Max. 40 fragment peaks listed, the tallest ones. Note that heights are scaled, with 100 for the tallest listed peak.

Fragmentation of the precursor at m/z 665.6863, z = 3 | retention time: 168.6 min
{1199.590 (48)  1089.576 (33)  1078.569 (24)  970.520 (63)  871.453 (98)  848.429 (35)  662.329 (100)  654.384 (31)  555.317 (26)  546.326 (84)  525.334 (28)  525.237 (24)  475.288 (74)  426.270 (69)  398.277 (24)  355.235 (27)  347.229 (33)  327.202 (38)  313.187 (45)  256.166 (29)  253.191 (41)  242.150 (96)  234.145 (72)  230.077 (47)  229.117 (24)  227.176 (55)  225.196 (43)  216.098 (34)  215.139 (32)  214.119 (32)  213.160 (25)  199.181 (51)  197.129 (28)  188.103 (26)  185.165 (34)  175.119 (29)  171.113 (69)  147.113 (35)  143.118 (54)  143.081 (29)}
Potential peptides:
  VAAALVEAAN[Ammonia-loss]NVDDLAGALSK	35%
  VAAALVEAANN[Ammonia-loss]VDDLAGALSK	35%
The site of the modification is ambiguous.
Labelled peaks for the first candidate:
147.113	y1
234.145	y2
347.229	y3
475.288	y5
546.326	y6
1199.590	y12
171.113	b2
242.150	b3
313.187	b4
426.270	b5
525.334	b6
654.384	b7
871.453	y9-H2O
970.520	y10-H2O
662.329	y14-H2O(2+)
143.118	a2
398.277	a5
143.081	internal-AA
185.165	internal-LV-CO
213.160	internal-LV
214.119	internal-NV
229.117	internal-VE
256.166	internal-AAL
327.202	internal-AAAL
355.235	internal-AALV

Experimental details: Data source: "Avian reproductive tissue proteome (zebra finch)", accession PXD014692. Organism: Taeniopygia guttata. The study characterises the germline-restricted chromosome (GRC) of the zebra finch and tests whether GRC-linked gene paralogs are translated. Testes from seven males and ovaries from two females were analysed by gel-fractionated shotgun proteomics, searching for peptides specific to GRC-linked versus autosomal paralogs. Recorded for this sample: run type: fraction series; extract: RIPA buffer protein extract, SDS-PAGE in-gel tryptic digest. Protease for the digest: trypsin. Instrument: Q Exactive, HCD.